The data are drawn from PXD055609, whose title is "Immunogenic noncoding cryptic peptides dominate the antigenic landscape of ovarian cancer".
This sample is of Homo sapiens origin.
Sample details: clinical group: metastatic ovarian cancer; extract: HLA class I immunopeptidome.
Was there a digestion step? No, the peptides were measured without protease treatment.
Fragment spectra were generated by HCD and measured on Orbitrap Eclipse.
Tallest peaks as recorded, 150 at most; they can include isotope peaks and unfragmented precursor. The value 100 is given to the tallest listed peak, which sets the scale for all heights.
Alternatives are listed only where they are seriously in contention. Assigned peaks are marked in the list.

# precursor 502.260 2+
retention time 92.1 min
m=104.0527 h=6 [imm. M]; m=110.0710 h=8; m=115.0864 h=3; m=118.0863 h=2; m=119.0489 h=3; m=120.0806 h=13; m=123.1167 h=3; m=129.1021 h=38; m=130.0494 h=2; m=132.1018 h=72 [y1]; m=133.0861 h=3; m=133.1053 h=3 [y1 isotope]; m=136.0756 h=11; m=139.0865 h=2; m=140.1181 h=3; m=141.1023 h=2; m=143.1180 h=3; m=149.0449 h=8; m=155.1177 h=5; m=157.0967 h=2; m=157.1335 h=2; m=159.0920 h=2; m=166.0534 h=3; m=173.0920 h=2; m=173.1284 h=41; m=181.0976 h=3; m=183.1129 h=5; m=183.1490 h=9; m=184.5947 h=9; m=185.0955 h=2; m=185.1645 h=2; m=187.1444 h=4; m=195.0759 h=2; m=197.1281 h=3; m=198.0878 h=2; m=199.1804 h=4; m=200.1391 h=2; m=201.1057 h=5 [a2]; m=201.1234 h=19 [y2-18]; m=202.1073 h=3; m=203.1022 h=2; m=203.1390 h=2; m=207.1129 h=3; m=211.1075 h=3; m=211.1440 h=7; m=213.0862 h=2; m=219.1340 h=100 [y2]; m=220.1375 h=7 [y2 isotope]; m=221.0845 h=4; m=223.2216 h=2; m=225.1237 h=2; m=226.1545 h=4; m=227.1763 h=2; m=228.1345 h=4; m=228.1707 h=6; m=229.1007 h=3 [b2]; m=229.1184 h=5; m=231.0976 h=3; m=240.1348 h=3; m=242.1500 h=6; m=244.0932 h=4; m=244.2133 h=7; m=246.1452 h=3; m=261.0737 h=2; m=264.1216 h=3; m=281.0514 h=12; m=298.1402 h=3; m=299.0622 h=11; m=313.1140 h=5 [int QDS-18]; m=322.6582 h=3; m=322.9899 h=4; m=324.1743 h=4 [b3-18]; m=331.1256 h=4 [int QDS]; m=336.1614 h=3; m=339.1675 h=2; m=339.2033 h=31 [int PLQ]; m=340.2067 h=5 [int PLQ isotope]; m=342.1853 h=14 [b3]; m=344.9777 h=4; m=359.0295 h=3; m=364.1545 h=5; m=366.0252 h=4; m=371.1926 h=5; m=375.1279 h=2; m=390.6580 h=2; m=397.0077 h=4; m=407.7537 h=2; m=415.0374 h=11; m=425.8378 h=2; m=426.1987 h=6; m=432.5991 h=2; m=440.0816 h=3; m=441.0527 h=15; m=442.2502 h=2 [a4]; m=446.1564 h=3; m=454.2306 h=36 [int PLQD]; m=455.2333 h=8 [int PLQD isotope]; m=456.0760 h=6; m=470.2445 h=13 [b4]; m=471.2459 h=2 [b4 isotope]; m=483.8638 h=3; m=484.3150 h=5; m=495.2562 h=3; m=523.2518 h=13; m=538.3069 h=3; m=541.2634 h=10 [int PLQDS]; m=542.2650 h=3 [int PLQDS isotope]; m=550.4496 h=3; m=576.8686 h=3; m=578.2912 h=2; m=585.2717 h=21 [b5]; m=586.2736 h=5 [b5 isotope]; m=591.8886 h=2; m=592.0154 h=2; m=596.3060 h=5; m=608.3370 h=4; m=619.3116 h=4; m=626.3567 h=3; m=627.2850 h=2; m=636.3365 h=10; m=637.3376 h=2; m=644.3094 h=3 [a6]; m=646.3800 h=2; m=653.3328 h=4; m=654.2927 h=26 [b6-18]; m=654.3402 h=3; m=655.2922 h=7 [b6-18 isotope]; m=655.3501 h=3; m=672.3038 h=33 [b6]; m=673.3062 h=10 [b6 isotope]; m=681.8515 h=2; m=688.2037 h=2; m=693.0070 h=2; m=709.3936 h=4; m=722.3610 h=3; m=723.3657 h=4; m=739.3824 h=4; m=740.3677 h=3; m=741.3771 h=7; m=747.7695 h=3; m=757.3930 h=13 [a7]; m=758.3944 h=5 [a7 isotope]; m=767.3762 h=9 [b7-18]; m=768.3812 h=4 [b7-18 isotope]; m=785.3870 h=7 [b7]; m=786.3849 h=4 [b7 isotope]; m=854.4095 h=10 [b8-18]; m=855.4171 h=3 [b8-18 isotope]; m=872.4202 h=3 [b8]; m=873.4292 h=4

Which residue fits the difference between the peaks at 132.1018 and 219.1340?
They sit 87.0322 apart, and that matches serine (S) (residue mass 87.0320).

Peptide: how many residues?
It contains 9 residues.

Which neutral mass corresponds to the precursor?
Result 1002.505 Da; calc: (m/z − 1.00728) × 2.

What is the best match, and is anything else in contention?
MPLQDSISL - high, 99%

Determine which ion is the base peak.
m/z 219.1340 is labelled y2, which refers to the last 2 residues (SL), charge 1+.